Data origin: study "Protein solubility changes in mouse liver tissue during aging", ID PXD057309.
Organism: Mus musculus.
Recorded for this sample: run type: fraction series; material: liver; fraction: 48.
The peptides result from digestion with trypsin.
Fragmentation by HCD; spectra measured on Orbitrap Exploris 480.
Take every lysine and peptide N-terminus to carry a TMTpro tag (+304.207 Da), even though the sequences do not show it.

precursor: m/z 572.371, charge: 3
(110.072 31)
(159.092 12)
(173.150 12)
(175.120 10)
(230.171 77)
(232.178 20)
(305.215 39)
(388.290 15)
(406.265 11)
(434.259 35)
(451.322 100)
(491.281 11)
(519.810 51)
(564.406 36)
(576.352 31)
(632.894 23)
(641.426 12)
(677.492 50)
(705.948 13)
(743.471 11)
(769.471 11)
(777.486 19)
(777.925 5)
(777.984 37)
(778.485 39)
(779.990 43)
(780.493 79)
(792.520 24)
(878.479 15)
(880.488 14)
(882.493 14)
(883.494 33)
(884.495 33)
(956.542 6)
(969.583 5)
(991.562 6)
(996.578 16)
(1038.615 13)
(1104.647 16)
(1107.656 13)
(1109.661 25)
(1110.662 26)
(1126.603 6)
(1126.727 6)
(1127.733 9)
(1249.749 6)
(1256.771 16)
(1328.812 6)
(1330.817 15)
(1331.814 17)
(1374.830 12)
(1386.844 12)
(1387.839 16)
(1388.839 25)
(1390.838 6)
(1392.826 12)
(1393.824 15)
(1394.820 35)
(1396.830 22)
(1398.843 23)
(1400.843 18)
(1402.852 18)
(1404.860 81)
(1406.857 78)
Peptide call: EGKDLIK [high, 99%]
Mods: only the fixed ones; Molecular formula: C59[13C]21H138N12[15N]6O21; Intensity explained: 28%; Backbone bonds with an ion: 6 of 6; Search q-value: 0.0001; Source protein: Carboxylesterase 3B (Ces3b, Q8VCU1); Residues: 300-306; Protein's organism: Mus musculus; Neutral mass: 1714.091 Da; Order taken from the database: none
Peak labels:
(110.072 31) = n/a
(159.092 12) = n/a
(173.150 12) = n/a
(175.120 10) = n/a
(230.171 77) = n/a
(232.178 20) = n/a
(305.215 39) = tag ion
(388.290 15) = n/a
(406.265 11) = a1
(434.259 35) = b1
(451.322 100) = y1
(491.281 11) = b2
(519.810 51) = b4(2+)
(564.406 36) = y2
(576.352 31) = b5(2+)
(632.894 23) = b6(2+)
(641.426 12) = y6(2+)
(677.492 50) = y3
(705.948 13) = n/a
(743.471 11) = n/a
(769.471 11) = n/a
(777.486 19) = n/a
(777.925 5) = n/a
(777.984 37) = n/a
(778.485 39) = n/a
(779.990 43) = n/a
(780.493 79) = n/a
(792.520 24) = y4
(878.479 15) = n/a
(880.488 14) = n/a
(882.493 14) = n/a
(883.494 33) = n/a
(884.495 33) = n/a
(956.542 6) = n/a
(969.583 5) = n/a
(991.562 6) = n/a
(996.578 16) = n/a
(1038.615 13) = b4
(1104.647 16) = n/a
(1107.656 13) = n/a
(1109.661 25) = n/a
(1110.662 26) = n/a
(1126.603 6) = n/a
(1126.727 6) = n/a
(1127.733 9) = n/a
(1249.749 6) = n/a
(1256.771 16) = n/a
(1328.812 6) = n/a
(1330.817 15) = n/a
(1331.814 17) = n/a
(1374.830 12) = n/a
(1386.844 12) = n/a
(1387.839 16) = n/a
(1388.839 25) = n/a
(1390.838 6) = n/a
(1392.826 12) = n/a
(1393.824 15) = n/a
(1394.820 35) = n/a
(1396.830 22) = n/a
(1398.843 23) = n/a
(1400.843 18) = n/a
(1402.852 18) = n/a
(1404.860 81) = n/a
(1406.857 78) = n/a